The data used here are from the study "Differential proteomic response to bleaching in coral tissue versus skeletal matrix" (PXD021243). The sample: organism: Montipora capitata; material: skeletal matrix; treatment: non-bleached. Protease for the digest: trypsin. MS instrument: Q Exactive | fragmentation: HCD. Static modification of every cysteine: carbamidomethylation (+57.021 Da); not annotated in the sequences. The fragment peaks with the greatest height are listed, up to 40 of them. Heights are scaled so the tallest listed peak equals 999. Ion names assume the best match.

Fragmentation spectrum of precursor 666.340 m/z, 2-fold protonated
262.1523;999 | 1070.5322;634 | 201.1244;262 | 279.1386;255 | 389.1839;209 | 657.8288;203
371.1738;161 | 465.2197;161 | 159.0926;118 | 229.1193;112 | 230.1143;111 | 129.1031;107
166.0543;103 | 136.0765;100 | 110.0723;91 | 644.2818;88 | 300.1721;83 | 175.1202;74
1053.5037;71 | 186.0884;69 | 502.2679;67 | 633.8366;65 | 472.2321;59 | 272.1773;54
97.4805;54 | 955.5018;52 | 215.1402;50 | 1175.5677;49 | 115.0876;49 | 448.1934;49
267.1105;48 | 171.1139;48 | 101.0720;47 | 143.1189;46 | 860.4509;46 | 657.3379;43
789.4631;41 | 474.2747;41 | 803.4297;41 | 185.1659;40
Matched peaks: 175.1202 y1, 262.1523 y2, 860.4509 y7, 1175.5677 y9, 472.2321 b3, 955.5018 b7, 1070.5322 b8, 1053.5037 b8-NH3, 657.3379 precursor-H2O++, 657.8288 precursor-NH3++, 101.0720 Imm-Q, 159.0926 Imm-W
Putative IDs:
- RWEQLLEDSR | 0.98
PTMs: none
Chemical formula: C57H90N18O19
Matched intensity: 48%
Cleavages seen: 5 of 9
Observed mass: 1330.665 Da
Stretches of unproven order: W2-E3, Q4-E7